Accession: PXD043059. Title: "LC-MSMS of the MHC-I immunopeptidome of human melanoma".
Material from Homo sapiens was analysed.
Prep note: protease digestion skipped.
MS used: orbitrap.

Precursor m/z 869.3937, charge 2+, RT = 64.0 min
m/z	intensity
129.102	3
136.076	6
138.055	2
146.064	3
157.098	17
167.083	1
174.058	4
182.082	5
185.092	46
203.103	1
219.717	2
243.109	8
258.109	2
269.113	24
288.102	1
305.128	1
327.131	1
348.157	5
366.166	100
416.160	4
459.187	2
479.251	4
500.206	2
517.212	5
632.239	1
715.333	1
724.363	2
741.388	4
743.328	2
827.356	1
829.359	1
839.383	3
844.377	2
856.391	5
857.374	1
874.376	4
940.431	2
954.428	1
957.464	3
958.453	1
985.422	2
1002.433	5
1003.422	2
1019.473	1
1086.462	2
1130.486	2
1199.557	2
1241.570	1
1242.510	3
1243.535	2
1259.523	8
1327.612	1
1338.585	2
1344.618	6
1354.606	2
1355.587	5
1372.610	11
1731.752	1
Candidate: [+42.0106]-MNQTDKNQQEIPSY (very strong)
Calculated monoisotopic mass: 1736.7676 Da | Mass error: +3.0 ppm | Bonds covered: 12 of 13 | From protein: Transmembrane protein 263 (TMEM263, Q8WUH6) | Species: Homo sapiens | Neutral mass: 1736.773 Da | Stretches of unproven order: K6-N7
Ions assigned: {"136.076": "Y immonium", "146.064": "a1", "157.098": "int(PS-CO)", "167.083": "int(PS-H2O)", "174.058": "b1", "182.082": "y1", "185.092": "int(PS)", "243.109": "int(NQ)", "258.109": "int(QE)", "269.113": "y2", "288.102": "b2", "348.157": "y3-H2O", "366.166": "y3", "416.160": "b3", "459.187": "int(NQTD)", "479.251": "y4", "517.212": "b4", "632.239": "b5", "874.376": "b7", "1002.433": "b8", "1130.486": "b9", "1242.510": "b10-NH3", "1259.523": "b10", "1344.618": "a11", "1354.606": "b11-H2O", "1355.587": "b11-NH3", "1372.610": "b11"}